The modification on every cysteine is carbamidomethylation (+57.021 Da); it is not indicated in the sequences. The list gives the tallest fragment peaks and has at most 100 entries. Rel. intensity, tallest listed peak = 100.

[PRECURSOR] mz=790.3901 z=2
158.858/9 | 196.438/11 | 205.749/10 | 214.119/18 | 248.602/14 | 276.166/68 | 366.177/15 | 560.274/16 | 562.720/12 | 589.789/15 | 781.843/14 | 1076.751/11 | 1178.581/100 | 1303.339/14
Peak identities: y2+ at 276.17, y11+ at 1178.58, y11++ at 589.79, b2+ at 214.12
Top candidate: VNTSPVQGTAFSDTR
Posterior probability: 0.60
Measured neutral mass: 1578.766 Da

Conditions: The sample material stems from Caenorhabditis elegans. Sample details: material: whole worm lysate, RNA bait pulldown; time: gravid adult; medium: NGM plates with E. coli HB101. Cleaved with trypsin. Data acquired on Q Exactive. Fragments with a clear isotope pattern were recalculated as singly charged ions.